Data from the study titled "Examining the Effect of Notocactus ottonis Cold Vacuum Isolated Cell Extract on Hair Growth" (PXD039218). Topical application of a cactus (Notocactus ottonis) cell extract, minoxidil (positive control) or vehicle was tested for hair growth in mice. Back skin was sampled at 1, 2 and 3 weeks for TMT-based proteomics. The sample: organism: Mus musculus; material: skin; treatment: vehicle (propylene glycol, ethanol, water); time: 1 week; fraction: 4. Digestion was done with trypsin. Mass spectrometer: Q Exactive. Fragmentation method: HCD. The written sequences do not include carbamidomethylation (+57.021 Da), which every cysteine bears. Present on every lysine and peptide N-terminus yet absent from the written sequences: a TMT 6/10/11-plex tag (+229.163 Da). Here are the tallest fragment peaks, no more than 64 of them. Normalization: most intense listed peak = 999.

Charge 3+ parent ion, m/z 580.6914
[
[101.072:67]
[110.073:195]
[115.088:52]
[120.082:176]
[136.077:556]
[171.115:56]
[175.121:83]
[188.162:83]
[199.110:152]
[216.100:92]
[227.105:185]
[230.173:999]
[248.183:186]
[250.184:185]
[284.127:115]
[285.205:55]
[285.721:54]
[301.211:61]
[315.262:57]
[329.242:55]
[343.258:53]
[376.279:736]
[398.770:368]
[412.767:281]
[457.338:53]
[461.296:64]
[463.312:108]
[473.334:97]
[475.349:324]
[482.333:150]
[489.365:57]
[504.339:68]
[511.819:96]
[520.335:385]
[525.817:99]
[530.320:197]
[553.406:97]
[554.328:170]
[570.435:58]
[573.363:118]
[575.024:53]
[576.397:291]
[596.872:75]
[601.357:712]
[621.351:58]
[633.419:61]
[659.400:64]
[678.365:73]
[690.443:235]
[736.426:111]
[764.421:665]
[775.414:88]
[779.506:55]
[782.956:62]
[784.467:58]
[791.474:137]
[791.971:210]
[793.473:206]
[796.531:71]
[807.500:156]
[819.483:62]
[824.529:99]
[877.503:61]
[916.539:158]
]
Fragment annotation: 230.173 tag ion; 250.184 b2^2; 284.127 PEG internal; 315.262 a1; 343.258 b1; 376.279 y1; 412.767 b5^2; 461.296 b6^2; 463.312 y2; 482.333 b2-NH3; 520.335 y3; 525.817 b7^2; 554.328 b8^2; 570.435 a3; 621.351 y10^2; 633.419 y4; 690.443 y5; 796.531 a5; 807.500 b5-NH3; 819.483 y6; 824.529 b5; 916.539 y7
Candidate: LRVPEPEGLGSK (confident, 99%)
Chemical formula: C72[13C]8H136N18[15N]2O22
Calculated mass: 1739.0347 Da
Precursor mass error: +10.1 ppm
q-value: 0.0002
From protein: Isoform PLEC-1A of Plectin (Plec, Q9QXS1-3)
Residues: 6-17